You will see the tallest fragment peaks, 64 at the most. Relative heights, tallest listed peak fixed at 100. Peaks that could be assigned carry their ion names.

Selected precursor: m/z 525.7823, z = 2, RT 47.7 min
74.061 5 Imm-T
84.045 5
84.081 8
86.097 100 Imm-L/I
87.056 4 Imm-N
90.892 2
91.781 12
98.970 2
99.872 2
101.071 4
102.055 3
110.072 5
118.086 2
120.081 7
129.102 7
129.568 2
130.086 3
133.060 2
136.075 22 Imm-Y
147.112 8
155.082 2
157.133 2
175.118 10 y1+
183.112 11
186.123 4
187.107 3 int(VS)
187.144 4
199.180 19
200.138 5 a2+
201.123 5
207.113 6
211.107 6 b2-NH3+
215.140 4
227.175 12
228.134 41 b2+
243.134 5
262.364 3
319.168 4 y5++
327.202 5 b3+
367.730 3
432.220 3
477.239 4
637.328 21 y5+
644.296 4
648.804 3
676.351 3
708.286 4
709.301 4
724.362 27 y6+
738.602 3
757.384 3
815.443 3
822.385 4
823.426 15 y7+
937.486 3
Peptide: INVSPTTYR, probability 99%
PTMs: none; Precursor mass error: -0.5 ppm; Bonds covered: 4 of 8; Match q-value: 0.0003; Organism: Mus musculus; Observed mass: 1049.550 Da

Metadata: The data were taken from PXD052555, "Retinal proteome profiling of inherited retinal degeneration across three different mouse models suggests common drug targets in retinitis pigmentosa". The origin of the sample is Mus musculus. Retinal proteomes of inherited retinal degeneration mouse models were compared with age- and sex-matched wild-type mice to find shared disease pathways and possible drug targets in retinitis pigmentosa. This set holds the rd10 cohort reared in darkness to postnatal day 28, then moved to cyclic light and sampled at postnatal day 38, with 6 rd10 and 6 wild-type retinas analysed by data-dependent acquisition. Sample details: material: retina; genotype: Pde6b rd10 homozygous; health: retinitis pigmentosa model; time: postnatal day 38; setting: dark rearing to postnatal day 28, then cyclic light rearing for 9 days; sex: female. Digestion protease: trypsin. Acquisition: HCD on Q Exactive.